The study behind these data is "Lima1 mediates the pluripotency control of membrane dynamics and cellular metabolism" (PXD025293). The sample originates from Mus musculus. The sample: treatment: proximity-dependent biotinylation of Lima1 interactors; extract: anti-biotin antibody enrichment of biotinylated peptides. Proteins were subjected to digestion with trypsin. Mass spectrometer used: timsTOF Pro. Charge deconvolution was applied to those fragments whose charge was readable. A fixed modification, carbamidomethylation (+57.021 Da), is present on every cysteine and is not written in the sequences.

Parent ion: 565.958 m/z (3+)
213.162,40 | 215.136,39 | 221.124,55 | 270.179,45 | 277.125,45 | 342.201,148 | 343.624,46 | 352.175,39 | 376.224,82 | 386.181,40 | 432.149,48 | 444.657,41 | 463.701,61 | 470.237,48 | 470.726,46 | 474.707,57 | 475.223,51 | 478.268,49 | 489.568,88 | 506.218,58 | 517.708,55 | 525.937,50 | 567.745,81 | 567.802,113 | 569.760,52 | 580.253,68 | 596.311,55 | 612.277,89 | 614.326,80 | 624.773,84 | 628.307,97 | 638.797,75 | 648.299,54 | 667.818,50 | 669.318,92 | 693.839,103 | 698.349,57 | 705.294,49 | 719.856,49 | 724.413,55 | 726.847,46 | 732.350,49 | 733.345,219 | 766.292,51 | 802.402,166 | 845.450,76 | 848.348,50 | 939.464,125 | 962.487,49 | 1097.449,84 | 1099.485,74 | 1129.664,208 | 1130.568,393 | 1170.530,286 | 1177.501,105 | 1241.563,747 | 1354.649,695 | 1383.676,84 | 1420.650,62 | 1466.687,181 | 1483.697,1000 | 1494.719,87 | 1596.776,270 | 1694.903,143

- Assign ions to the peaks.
  376.224 is y4 | 614.326 is y6 | 802.402 is y8 | 939.464 is y9 | 470.237 is y9^2 | 1099.485 is y10 | 1170.530 is y11 | 1241.563 is y12 | 1354.649 is y13 | 1483.697 is y14 | 1596.776 is y15 | 213.162 is b2 | 342.201 is b3 | 596.311 is y6-H2O | 698.349 is y7-NH3 | 612.277 is y12-H2O^2 | 669.318 is y13-NH3^2 | 1466.687 is y14-NH3 | 733.345 is y14-H2O^2

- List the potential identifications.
  VIEIAACHSTHTSAAK
Confidence in the match: 99%

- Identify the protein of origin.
  RCC1 and BTB domain-containing protein 1 (Rcbtb1, Q6NXM2), residues 286 to 301.

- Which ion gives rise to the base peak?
  For m/z 1483.697, the assignment is y14: the last 14 residues (EIAACHSTHTSAAK), charge 1+.

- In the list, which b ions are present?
  b2 and b3.